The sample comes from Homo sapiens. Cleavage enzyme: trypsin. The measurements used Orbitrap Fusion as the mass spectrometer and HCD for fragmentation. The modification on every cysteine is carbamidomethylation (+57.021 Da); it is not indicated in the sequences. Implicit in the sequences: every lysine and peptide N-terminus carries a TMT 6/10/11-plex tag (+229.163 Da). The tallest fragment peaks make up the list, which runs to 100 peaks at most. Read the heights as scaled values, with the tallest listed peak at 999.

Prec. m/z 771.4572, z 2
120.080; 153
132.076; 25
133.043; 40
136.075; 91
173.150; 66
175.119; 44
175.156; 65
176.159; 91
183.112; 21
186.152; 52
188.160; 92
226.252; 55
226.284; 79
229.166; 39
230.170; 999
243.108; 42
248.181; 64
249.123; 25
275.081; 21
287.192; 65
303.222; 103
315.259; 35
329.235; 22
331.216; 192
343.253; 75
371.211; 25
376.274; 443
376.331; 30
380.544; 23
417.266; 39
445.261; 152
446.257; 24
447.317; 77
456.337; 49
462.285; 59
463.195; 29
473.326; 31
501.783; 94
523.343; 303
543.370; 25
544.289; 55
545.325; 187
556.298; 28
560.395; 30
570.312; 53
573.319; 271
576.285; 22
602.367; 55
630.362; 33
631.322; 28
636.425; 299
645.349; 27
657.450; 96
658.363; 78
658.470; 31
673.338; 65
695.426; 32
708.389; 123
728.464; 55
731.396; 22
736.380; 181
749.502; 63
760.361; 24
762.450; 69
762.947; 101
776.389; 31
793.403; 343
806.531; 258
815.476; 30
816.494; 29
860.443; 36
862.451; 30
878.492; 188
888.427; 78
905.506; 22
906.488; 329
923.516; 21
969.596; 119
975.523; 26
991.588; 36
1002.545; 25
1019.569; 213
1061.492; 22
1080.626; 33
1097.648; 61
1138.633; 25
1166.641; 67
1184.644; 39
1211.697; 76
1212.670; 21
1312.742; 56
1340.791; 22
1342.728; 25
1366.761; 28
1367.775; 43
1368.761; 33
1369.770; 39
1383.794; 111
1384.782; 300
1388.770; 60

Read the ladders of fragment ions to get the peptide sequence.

The precursor has m/z 771.4572 and charge 2+, which gives a neutral mass of 1540.900 Da.

y-ion series, C-terminus onward, starting at 19.018 (water plus a proton):
y1 376.274: +357.256 = K(+229.16)
y2 523.343: +147.069 = F
y3 636.425: +113.082 = L/I
y5 806.531: +170.106 = a gap that may be A + V, or G + L/I (this step gives no order)
y6 969.596: +163.065 = Y
y7 1097.648: +128.052 = Q
y8 1211.697: +114.049 = N
How far from the last y ion to MH+? 330.21 = T with the terminal +229.16

Here is the b series, read from the N-terminus and starting from a proton (1.007):
b1 331.216: +330.209 = T with the terminal +229.16
b2 445.261: +114.045 = N
b3 573.319: +128.058 = Q
b4 736.380: +163.061 = Y
b5 793.403: +57.023 = G
b6 906.488: +113.085 = L/I
b7 1019.569: +113.081 = L/I
b8 1166.641: +147.072 = F
Subtract the last b ion from the whole peptide (MH+, less water): 357.26 = K(+229.16)

The matching peptide is TNQYGILFK; 1540.902 Da is its calculated mass. The ladders do not distinguish L from I.

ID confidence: very high
Fragment assignments: 376.274 is y1 | 523.343 is y2 | 636.425 is y3 | 806.531 is y5 | 969.596 is y6 | 1097.648 is y7 | 1211.697 is y8 | 331.216 is b1 | 445.261 is b2 | 573.319 is b3 | 736.380 is b4 | 793.403 is b5 | 906.488 is b6 | 1019.569 is b7 | 1166.641 is b8 | 1080.626 is y7-NH3 | 556.298 is b3-NH3 | 1002.545 is b7-NH3 | 303.222 is a1 | 417.266 is a2 | 545.325 is a3 | 708.389 is a4 | 878.492 is a6 | 762.450 is precursor-H2O++ | 762.947 is precursor-NH3++ | 243.108 is int(NQ) | 463.195 is int(NQYG) | 120.080 is imm. F | 136.075 is imm. Y | 230.170 is whole tag